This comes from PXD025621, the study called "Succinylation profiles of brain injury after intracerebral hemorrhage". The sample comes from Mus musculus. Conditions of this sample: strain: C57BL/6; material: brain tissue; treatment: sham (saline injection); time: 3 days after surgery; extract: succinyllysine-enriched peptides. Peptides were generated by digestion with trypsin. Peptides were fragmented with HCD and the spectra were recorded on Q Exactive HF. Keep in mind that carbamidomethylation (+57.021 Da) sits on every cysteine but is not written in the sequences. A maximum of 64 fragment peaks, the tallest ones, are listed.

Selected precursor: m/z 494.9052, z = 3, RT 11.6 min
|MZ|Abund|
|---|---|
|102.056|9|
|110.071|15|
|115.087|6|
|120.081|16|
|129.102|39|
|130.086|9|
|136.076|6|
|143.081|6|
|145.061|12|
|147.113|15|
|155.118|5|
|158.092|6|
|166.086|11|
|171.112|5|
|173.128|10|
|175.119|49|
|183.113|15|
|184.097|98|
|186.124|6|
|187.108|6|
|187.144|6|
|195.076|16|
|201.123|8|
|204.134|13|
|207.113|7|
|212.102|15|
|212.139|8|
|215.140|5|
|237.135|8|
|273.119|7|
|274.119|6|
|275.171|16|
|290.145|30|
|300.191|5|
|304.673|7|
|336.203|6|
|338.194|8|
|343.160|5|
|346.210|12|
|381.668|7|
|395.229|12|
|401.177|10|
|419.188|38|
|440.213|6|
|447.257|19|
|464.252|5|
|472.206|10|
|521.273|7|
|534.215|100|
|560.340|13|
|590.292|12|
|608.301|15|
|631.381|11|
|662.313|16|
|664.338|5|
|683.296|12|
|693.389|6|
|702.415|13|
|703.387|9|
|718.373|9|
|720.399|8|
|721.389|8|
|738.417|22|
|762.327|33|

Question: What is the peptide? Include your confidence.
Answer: KTSFGSLK(+100.02)DEDR [99%]

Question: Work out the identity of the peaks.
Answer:
102.056 imm. E
120.081 imm. F
158.092 y1-NH3
175.119 y1
212.139 b2-H2O
273.119 y2-NH3
290.145 y2
381.668 y5^2+
401.177 y3-H2O
419.188 y3
464.252 b4
521.273 b5
534.215 y4
590.292 b6-H2O
608.301 b6
693.389 a7
703.387 b7-H2O
721.389 b7
762.327 y5

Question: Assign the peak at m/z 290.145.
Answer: The ion y2 accounts for m/z 290.145: the last 2 residues (DR), charge 1+.

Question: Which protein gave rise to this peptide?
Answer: NADH dehydrogenase [ubiquinone] flavoprotein 1, mitochondrial (Ndufv1, Q91YT0), residues 29 to 40.

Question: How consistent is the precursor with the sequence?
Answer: Calculated m/z 494.9072 implies an error of -4.1 ppm.

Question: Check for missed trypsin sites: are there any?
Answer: 1 missed, following K1.